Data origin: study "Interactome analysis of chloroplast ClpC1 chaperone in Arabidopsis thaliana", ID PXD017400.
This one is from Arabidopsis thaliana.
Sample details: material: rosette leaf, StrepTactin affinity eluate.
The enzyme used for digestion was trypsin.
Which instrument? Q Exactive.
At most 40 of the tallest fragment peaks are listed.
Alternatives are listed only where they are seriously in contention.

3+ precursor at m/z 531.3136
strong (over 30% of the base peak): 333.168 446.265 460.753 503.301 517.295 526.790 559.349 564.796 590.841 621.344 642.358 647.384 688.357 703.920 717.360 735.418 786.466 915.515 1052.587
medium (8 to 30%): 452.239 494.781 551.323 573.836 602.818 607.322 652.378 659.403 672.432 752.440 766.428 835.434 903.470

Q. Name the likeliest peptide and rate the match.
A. ANLIKHENIIIDAK (confidence 99%)

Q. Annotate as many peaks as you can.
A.
* 446.27 = y4
* 559.35 = y5
* 672.43 = y6
* 786.47 = y7
* 915.52 = y8
* 1052.59 = y9
* 526.79 = y9++
* 590.84 = y10++
* 647.38 = y11++
* 703.92 = y12++
* 460.75 = b8++
* 517.30 = b9++
* 573.84 = b10++
* 752.44 = y13-NH3++
* 659.40 = b6-H2O
* 903.47 = b8-NH3
* 452.24 = b8-NH3++

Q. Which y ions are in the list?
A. y4, y5, y6, y7, y8, y9, y10, y11 and y12.